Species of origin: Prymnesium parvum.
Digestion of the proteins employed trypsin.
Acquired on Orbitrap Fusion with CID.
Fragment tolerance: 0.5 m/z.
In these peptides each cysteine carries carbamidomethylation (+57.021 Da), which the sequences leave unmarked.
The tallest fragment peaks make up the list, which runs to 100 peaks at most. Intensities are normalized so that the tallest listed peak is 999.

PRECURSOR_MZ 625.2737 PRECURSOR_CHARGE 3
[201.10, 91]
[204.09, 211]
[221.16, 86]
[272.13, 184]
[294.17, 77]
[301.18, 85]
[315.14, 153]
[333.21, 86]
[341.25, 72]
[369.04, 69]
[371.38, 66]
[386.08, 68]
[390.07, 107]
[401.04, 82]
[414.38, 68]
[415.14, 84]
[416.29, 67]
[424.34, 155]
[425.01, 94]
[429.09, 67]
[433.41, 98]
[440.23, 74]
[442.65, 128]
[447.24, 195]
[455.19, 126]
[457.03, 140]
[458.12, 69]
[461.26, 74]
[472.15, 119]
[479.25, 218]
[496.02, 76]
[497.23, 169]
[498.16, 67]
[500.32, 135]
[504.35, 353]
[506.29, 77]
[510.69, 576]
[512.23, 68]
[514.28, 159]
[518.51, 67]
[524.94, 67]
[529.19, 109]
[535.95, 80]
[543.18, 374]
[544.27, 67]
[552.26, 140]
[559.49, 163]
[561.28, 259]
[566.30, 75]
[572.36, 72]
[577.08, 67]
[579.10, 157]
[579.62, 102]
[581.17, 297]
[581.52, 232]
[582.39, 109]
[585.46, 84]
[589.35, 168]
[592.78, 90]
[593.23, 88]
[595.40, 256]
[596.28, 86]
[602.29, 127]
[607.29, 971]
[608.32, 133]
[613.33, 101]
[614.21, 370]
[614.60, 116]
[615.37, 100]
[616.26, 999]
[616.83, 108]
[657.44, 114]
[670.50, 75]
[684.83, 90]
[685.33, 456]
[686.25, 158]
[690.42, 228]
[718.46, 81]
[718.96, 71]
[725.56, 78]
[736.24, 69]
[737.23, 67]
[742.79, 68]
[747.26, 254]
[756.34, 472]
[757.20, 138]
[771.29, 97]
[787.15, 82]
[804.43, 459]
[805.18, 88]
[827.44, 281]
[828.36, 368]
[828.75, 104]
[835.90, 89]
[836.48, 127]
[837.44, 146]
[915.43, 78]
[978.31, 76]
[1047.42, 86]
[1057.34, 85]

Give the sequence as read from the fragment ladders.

Precursor: m/z 625.2737; charge: 3+; neutral mass: 1872.799 Da.

y series from the C-terminal end, starting value H2O + H+ (19.018):
y2 204.09: +185.07 = a gap that fits A + N, or G + K/Q (order open)
y3 333.21: +129.12 = E
y4 390.07: +56.86 = G
y5 447.24: +57.17 = G
y6 504.35: +57.11 = G
y? 690.42: +186.07 = a gap that fits W, or A + D, or E + G, or S + V (order open)
y? 747.26: +56.84 = G
y? 804.43: +57.17 = G
y? 1047.42: +242.99 = a gap that fits D + K/Q, or E + N, or G + W, or R + S (order open)
Remaining mass between the last y ion and MH+: 826.39 = residues left unassigned

b series, read from the N-terminus, starting from a proton (1.007):
b2 201.10: +200.09 = a gap that fits A + E, or L/I + S, or T + V (order open)
b3 272.13: +71.03 = A
b4 401.04: +128.91 = E
b5 472.15: +71.11 = A
b6 543.18: +71.03 = A
b7 614.21: +71.03 = A
b8 685.33: +71.12 = A
b9 756.34: +71.01 = A
b10 827.44: +71.10 = A

That gives (200.09 Da)AEAAAAAA(242.99 Da)GG(186.07 Da)GGGE(185.07 Da); these steps do not settle the rest.

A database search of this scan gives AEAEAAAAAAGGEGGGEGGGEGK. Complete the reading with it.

- AE: calculated 200.080, observed 200.09
- GGE: calculated 243.086, observed 242.99
- GE: calculated 186.064, observed 186.07
- GK: calculated 185.116, observed 185.07
Total: 1872.809 Da calculated, 1872.799 Da from the precursor.

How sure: 99%
Annotated peaks: y2 at 204.09, y3 at 333.21, y4 at 390.07, y5 at 447.24, y6 at 504.35, y8 at 690.42, y9 at 747.26, y10 at 804.43, y12 2+ at 496.02, y13 at 1047.42, y15 2+ at 595.40, y21 2+ at 837.44, b2 at 201.10, b3 at 272.13, b4 at 401.04, b5 at 472.15, b6 at 543.18, b7 at 614.21, b8 at 685.33, b9 at 756.34, b10 at 827.44, b11 2+ at 442.65, b13 2+ at 535.95, b15 2+ at 592.78, b19 2+ at 742.79, b20 2+ at 771.29, b21 2+ at 835.90, y3-H2O at 315.14, y7-NH3 at 616.26, y11-H2O at 915.43, b6 isotope at 544.27, b8 isotope at 686.25, b9 isotope at 757.20